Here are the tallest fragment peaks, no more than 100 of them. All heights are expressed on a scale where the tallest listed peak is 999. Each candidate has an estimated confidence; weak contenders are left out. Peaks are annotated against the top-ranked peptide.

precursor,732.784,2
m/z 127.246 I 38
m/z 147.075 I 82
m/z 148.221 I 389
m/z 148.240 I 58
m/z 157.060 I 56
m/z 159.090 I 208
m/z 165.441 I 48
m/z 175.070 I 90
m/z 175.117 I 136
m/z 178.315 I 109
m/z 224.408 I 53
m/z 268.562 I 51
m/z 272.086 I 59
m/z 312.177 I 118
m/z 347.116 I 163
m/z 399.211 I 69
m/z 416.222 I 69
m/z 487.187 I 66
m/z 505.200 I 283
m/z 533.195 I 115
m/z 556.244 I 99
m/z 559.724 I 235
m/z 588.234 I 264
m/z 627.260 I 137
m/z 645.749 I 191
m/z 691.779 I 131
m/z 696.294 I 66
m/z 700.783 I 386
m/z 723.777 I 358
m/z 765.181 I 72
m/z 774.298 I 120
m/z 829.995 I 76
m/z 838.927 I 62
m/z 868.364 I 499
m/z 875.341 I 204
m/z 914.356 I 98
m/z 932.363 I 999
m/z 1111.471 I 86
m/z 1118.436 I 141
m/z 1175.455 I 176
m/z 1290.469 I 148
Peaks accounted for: 175.12: y1+ | 312.18: y2+ | 399.21: y3+ | 627.26: y4+ | 774.30: y5+ | 875.34: y6+ | 932.36: y7+ | 1118.44: y8+ | 559.72: y8++ | 1175.46: y9+ | 588.23: y9++ | 1290.47: y10+ | 645.75: y10++ | 175.07: b2+ | 347.12: b4+ | 533.20: b5+ | 868.36: y7-CH4SO+ | 914.36: y7-H2O+ | 1111.47: y9-CH4SO+ | 157.06: b2-H2O+ | 272.09: b3-H2O+ | 147.08: a2+ | 505.20: a5+ | 700.78: prec-CH4SO++ | 723.78: prec-H2O++ | 159.09: W immonium
Call: SSDGWGTM[Oxidation]C[Nethylmaleimide]SHR [0.99]
PTMs: oxidation on M8 and N-ethylmaleimide on C9
Formula: C58H85N19O22S2
Monoisotopic mass: 1463.5558 Da
Bonds covered: 10 of 11
Precursor neutral mass: 1463.553 Da
Residues whose order the peaks leave open: none

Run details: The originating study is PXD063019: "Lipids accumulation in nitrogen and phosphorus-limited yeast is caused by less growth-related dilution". Species in the dataset: Yarrowia lipolytica and Rhodotorula toruloides. Experimental condition: strain: IFO0880; material: cells; method: label-free data-dependent acquisition, Orbitrap Fusion Lumos. The proteins were cleaved with trypsin. Tandem mass spectra were obtained by HCD.